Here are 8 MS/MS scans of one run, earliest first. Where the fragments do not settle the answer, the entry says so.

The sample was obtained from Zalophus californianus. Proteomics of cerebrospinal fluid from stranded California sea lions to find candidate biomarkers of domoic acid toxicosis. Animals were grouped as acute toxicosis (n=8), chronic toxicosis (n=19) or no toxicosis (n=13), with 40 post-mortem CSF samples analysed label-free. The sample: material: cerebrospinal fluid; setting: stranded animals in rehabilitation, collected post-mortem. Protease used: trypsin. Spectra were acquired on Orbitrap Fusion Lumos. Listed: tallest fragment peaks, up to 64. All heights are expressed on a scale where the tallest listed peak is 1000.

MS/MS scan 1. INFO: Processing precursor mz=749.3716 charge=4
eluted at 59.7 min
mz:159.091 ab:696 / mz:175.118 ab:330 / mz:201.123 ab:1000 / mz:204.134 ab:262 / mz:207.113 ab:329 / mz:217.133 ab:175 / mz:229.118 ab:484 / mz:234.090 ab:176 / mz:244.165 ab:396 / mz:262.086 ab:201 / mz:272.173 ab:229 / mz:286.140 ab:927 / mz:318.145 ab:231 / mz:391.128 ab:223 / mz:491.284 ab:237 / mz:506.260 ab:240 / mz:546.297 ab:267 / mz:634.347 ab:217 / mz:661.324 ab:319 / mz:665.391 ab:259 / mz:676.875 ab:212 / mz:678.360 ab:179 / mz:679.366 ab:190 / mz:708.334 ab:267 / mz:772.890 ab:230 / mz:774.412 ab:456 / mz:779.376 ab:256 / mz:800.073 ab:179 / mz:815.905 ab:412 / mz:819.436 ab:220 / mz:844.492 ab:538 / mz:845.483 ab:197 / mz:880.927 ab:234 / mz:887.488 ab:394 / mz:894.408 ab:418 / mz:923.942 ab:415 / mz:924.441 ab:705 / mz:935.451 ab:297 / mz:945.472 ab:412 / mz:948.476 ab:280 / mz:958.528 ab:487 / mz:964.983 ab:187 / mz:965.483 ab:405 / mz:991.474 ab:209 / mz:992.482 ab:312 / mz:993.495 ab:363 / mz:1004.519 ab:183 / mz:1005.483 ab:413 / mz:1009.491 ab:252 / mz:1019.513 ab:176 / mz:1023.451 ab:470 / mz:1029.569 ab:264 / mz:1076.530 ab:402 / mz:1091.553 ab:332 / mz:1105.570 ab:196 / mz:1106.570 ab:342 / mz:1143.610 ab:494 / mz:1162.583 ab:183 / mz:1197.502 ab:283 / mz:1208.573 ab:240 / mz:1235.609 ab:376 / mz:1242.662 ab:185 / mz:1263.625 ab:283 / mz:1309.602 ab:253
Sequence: TGTYRQ[Deamidated]LFHPEQLITGKEDAANNYAR - tentative; TGTYRQLFHPEQLITGKEDAANNYAR with an M+1 precursor - speculative; TGTYR[Deamidated]QLFHPEQLITGKEDAANNYAR - speculative
Fragment assignments for the first candidate: y1 175.118 | y7 779.376 | y8 894.408 | y9 1023.451 | y11 1208.573 | y12 1309.602 | y17++ 945.472 | b6 708.334 | y18-NH3++ 1005.483

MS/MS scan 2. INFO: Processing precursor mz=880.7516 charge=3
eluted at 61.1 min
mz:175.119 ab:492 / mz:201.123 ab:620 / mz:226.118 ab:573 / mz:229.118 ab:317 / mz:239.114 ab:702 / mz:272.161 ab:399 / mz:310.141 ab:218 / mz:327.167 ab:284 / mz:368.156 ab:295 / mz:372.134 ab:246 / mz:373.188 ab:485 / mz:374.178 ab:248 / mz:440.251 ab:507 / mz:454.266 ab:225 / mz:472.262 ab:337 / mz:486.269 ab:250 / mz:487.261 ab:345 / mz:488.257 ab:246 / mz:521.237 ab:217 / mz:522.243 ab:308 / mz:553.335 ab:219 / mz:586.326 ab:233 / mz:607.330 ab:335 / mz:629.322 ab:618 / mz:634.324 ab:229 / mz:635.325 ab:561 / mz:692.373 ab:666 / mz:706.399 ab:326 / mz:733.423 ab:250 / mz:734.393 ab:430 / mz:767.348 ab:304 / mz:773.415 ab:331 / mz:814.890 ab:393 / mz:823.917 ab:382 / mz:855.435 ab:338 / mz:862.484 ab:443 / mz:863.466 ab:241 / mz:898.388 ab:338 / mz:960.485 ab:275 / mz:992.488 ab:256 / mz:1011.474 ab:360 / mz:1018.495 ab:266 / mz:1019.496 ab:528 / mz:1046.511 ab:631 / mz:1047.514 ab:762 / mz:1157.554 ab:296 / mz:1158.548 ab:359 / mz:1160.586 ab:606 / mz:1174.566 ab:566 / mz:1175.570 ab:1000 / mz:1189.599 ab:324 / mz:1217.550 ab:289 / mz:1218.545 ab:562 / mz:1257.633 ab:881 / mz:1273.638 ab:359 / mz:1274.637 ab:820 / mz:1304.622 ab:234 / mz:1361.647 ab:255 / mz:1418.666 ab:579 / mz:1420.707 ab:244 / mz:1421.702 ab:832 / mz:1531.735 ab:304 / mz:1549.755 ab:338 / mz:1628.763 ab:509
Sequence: THEGWGVMLPC[Carbamidomethyl]NPPAHYPGLSYR with an M+1 precursor - firm
Fragment assignments: y1 175.119 | y6 692.373 | y7 855.435 | y8 992.488 | y10 1160.586 | y11 1257.633 | y11++ 629.322 | y14 1628.763 | y14++ 814.890 | b2 239.114 | b3 368.156 | b7 767.348 | b8 898.388 | b9 1011.474 | y9-NH3 1046.511 | int. PC[Carbamidomethyl]N 372.134 | y9-NH3 13C 1047.514

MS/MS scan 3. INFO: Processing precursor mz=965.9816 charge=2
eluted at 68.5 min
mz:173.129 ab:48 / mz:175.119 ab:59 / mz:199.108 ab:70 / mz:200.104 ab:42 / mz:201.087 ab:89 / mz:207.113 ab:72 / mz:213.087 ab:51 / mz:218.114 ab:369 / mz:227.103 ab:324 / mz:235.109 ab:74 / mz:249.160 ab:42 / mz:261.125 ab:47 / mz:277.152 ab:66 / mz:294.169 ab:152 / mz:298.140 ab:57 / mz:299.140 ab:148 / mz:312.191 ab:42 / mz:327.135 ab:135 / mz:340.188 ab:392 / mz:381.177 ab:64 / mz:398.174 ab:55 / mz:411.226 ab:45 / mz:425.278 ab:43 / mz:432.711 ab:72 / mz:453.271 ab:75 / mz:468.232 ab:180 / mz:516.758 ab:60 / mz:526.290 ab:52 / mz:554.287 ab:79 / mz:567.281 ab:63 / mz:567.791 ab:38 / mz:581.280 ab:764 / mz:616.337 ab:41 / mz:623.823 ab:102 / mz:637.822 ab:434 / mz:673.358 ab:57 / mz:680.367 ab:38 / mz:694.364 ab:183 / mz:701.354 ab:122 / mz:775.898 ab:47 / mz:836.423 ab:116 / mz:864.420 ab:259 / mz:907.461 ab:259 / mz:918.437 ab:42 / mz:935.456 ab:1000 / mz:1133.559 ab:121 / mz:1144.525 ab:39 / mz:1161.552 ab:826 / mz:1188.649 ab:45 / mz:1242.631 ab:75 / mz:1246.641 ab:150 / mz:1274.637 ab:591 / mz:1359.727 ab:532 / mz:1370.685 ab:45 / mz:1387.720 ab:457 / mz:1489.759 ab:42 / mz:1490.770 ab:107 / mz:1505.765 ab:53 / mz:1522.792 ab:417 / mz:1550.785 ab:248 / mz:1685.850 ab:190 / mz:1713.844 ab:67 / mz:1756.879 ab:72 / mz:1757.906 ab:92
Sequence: RHPYFYAPELLYYAQ - firm
Fragment assignments: y2 218.114 | y3 381.177 | b2 294.169 | b4 554.287 | b5 701.354 | b6 864.420 | b7 935.456 | b7++ 468.232 | b8++ 516.758 | b9 1161.552 | b9++ 581.280 | b10 1274.637 | b10++ 637.822 | b11 1387.720 | b11++ 694.364 | b12 1550.785 | b12++ 775.898 | b13 1713.844 | y2-H2O 200.104 | y2-NH3 201.087 | b7-NH3 918.437 | b9-NH3 1144.525 | b11-NH3 1370.685 | a4 526.290 | a5 673.358 | a6 836.423 | a7 907.461 | a9 1133.559 | a10 1246.641 | a11 1359.727 | a12 1522.792 | a13 1685.850 | int. PE-CO 199.108 | int. YA-CO 207.113 | int. PE 227.103 | int. YA 235.109 | int. PY 261.125 | int. APE 298.140 | int. YY-CO 299.140 | int. YY 327.135 | int. PEL 340.188 | int. YYA 398.174 | int. APEL 411.226 | int. PELL 453.271 | int. PELLY 616.337

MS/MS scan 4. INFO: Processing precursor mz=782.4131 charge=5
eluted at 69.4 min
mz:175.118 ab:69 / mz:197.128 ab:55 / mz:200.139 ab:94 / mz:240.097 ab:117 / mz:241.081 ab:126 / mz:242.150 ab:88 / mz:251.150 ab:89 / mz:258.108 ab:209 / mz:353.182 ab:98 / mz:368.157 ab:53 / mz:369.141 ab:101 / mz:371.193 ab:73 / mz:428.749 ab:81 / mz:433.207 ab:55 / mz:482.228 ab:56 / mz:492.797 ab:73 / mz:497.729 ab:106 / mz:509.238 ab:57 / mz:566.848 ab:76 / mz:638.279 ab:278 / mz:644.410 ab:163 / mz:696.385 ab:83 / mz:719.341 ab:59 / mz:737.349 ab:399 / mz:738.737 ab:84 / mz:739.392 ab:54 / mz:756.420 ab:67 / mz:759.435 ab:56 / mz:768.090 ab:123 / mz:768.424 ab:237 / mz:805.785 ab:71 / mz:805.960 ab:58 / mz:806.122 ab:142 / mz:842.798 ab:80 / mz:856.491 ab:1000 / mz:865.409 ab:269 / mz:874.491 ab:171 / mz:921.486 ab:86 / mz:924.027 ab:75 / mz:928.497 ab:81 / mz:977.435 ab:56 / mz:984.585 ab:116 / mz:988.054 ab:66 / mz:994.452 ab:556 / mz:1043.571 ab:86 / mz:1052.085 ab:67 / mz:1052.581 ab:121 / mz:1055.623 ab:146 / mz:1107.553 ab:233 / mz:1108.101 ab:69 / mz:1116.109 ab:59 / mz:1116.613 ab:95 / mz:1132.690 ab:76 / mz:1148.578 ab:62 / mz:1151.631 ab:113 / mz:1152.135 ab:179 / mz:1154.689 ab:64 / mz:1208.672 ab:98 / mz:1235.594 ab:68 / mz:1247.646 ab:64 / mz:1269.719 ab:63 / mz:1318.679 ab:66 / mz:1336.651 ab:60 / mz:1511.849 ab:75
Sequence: IHEEEVQELQEQLAQQQVHVELDVAKPDLTAALR with an M+1 precursor - good
Fragment assignments: y1 175.118 | y6 644.410 | y7 759.435 | y8 856.491 | y8++ 428.749 | y9 984.585 | y9++ 492.797 | y10 1055.623 | y11 1154.689 | y12 1269.719 | y14 1511.849 | y14++ 756.420 | y15++ 805.960 | y16++ 874.491 | y17++ 924.027 | y18++ 988.054 | y19++ 1052.085 | y20++ 1116.109 | y21++ 1151.631 | y21+++ 768.090 | y22+++ 805.785 | b2 251.150 | b4 509.238 | b5 638.279 | b6 737.349 | b7 865.409 | b7++ 433.207 | b8 994.452 | b8++ 497.729 | b10 1235.594 | y19-NH3++ 1043.571 | b6-H2O 719.341 | int. AK 200.139 | int. QE-H2O 240.097 | int. LQ 242.150 | int. QE 258.108 | int. QEL-H2O 353.182 | int. QEL 371.193 | y21+++ 13C 768.424 | y22+++ 13C 806.122 | y19++ 13C 1052.581 | y20++ 13C 1116.613 | y21++ 13C 1152.135

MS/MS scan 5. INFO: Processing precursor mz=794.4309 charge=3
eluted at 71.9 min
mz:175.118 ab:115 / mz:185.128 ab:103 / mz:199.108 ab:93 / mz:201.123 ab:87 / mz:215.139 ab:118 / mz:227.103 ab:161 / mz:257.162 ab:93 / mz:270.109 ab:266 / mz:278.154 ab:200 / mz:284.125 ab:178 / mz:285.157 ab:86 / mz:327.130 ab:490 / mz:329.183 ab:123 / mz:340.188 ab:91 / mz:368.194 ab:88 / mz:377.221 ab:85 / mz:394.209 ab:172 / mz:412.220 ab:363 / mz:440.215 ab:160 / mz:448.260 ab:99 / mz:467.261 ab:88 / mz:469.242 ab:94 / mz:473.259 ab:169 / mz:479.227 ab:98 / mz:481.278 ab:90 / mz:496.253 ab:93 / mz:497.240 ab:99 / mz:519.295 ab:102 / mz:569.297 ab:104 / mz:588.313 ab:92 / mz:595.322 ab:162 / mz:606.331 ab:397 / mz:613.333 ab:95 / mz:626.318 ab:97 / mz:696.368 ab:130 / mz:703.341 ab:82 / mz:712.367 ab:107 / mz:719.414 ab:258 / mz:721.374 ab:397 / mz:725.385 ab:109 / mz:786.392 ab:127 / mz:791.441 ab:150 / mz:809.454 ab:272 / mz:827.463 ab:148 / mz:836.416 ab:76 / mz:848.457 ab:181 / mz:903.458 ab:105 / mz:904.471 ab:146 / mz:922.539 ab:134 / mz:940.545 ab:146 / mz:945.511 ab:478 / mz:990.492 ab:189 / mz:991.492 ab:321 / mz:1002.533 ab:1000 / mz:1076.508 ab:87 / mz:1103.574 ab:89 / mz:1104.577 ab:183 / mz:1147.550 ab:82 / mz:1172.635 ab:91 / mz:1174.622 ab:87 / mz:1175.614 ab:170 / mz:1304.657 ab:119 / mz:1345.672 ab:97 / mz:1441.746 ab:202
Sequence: AGGVQTVTLIPGDGIGPEISAAVMK - firm
Fragment assignments: y2 278.154 | y3 377.221 | y4 448.260 | y5 519.295 | y6 606.331 | y7 719.414 | y8 848.457 | y9 945.511 | y9++ 473.259 | y10 1002.533 | y12 1172.635 | y15 1441.746 | y15++ 721.374 | b4 285.157 | b7 613.333 | b9 827.463 | b10 940.545 | y6-H2O 588.313 | y15-H2O++ 712.367 | b6-H2O 496.253 | b6-NH3 497.240 | b7-H2O 595.322 | b8-H2O 696.368 | b9-H2O 809.454 | b10-H2O 922.539 | a4 257.162 | int. PE-CO 199.108 | int. TV 201.123 | int. TL 215.139 | int. PE 227.103 | int. PGD 270.109 | int. GPE 284.125 | int. PGDG 327.130 | int. VQT 329.183 | int. PEI 340.188 | int. PGDGI 440.215 | int. PEISAA 569.297

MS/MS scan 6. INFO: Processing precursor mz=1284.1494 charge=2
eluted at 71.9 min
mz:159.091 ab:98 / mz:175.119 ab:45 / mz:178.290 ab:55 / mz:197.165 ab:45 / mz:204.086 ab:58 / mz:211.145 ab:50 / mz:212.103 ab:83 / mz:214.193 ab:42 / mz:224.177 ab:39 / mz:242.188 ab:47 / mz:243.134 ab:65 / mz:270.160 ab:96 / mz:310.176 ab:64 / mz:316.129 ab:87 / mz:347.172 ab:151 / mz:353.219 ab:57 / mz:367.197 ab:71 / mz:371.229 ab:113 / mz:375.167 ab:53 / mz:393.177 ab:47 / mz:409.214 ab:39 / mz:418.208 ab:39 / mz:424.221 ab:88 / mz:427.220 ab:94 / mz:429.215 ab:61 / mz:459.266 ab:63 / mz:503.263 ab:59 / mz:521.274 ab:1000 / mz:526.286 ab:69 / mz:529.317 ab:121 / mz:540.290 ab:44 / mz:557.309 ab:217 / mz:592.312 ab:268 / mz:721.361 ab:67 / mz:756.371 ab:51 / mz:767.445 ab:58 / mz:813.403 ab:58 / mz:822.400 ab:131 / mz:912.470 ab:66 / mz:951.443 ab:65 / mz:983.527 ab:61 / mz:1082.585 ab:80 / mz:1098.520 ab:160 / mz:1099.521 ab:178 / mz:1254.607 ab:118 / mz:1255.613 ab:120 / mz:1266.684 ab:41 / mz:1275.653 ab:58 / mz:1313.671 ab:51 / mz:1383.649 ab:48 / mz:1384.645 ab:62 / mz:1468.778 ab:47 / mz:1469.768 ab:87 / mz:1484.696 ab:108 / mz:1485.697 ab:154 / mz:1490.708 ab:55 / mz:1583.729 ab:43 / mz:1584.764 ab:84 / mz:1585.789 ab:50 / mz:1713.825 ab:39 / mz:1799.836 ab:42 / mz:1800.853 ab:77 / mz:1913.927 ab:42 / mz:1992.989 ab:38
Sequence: KLEWPLSEVTEGVFETEAPGGYK with an M+1 precursor - firm
Fragment assignments: y2 310.176 | y3 367.197 | y4 424.221 | y5 521.274 | y6 592.312 | y7 721.361 | y8 822.400 | y9 951.443 | y10 1098.520 | y12 1254.607 | y13 1383.649 | y14 1484.696 | y17 1799.836 | b2 242.188 | b3 371.229 | b4 557.309 | b6 767.445 | b8 983.527 | b9 1082.585 | b13 1468.778 | b2-H2O 224.177 | b3-H2O 353.219 | b4-NH3 540.290 | a2 214.193 | a4 529.317 | int. PL 211.145 | int. PGG 212.103 | int. LE 243.134 | int. EW 316.129 | int. PGGY 375.167 | int. PLSE 427.220 | int. LEW 429.215 | int. PLSEV 526.286 | imm(W) 159.091 | y10 13C 1099.521 | y12 13C 1255.613 | y13 13C 1384.645 | y14 13C 1485.697 | y17 13C 1800.853

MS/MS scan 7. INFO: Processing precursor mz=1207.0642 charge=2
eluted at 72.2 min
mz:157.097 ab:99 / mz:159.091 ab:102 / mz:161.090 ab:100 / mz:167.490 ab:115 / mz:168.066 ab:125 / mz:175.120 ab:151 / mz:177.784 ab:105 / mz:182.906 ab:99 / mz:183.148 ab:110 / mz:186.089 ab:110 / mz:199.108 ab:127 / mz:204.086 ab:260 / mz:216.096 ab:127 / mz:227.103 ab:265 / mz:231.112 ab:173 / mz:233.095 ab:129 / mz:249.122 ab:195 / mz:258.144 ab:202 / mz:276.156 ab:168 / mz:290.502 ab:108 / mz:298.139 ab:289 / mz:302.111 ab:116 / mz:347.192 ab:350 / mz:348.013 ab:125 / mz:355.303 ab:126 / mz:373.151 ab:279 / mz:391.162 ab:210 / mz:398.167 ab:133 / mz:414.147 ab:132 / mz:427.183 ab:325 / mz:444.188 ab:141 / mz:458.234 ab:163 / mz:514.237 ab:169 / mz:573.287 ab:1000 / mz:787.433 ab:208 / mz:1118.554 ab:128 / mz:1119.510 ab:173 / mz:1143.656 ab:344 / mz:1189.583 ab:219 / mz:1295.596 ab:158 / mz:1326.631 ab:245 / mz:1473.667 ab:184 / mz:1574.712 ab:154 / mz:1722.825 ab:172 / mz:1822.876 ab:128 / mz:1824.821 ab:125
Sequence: EFNAETFTFHADLCTLPEAEK - good
Fragment assignments: y2 276.156 | y3 347.192 | y5 573.287 | y7 787.433 | y10 1118.554 | y11 1189.583 | y12 1326.631 | y16 1822.876 | b3 391.162 | y2-H2O 258.144 | b3-H2O 373.151 | b4-H2O 444.188 | a2 249.122 | int. NA 186.089 | int. PE-CO 199.108 | int. PE 227.103 | int. PEA 298.139 | int. PEAE 427.183

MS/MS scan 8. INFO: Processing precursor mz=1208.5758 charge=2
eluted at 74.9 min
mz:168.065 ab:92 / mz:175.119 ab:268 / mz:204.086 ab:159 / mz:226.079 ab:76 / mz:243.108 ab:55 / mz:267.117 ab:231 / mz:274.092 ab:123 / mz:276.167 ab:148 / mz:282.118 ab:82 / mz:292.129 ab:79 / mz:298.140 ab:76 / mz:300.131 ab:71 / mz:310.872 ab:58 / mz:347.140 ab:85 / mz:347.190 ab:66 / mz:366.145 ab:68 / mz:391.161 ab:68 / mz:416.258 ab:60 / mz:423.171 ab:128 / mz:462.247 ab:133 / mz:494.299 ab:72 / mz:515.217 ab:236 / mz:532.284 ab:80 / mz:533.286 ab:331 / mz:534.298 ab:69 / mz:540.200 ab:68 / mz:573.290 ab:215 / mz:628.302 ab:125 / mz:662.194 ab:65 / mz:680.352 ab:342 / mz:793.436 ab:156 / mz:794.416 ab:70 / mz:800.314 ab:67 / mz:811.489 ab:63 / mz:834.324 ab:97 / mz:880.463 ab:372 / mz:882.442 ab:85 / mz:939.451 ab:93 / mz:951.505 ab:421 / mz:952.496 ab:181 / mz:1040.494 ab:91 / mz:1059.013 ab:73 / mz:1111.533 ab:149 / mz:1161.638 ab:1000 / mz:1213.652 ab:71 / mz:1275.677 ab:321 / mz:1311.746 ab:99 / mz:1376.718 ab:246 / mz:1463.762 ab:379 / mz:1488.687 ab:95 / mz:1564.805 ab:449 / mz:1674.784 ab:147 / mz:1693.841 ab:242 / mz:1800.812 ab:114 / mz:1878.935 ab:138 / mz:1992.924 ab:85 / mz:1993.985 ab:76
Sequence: MYQNGQETSTNPIASIFAWTR with an M+1 precursor - tentative; MYQN[Deamidated]GQETSTNPIASIFAWTR - tentative
Deamidation and a 13C precursor both add about 1 Da.
Fragment assignments for the first candidate: y1 175.119 | y2 276.167 | y3 462.247 | y4 533.286 | y5 680.352 | y6 793.436 | y7 880.463 | y8 951.505 | y10 1161.638 | y11 1275.677 | y12 1376.718 | y13 1463.762 | y14 1564.805 | y15 1693.841 | y17 1878.935 | b3 423.171 | b7-NH3 834.324 | a2 267.117 | int. QN 243.108 | int. YQ 292.129 | int. QNG 300.131